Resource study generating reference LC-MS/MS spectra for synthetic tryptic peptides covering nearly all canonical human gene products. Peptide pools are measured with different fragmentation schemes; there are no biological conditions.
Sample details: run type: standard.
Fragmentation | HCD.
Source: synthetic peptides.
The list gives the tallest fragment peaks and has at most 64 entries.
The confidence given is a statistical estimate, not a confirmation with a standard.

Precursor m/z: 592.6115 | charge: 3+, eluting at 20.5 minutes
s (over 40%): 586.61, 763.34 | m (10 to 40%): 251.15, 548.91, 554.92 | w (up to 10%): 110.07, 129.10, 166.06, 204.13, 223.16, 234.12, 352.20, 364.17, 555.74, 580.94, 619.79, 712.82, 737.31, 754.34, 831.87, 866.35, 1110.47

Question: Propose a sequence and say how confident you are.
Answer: IHTGEKPFEC(+57.02)NVC(+57.02)GK (99%)

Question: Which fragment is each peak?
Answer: 586.61: p-H2O+++, 763.34: y13++, 554.92: y14+++, 251.15: b2+, 712.82: y12++, 754.34: y13-H2O++, 352.20: b3+, 555.74: y9++, 1110.47: y9+, 223.16: a2+, 129.10: y1-H2O+, 619.79: y10++, 364.17: y3+, 204.13: y2+, 737.31: y6+, 831.87: y14++, 110.07: Imm-H, 866.35: y7+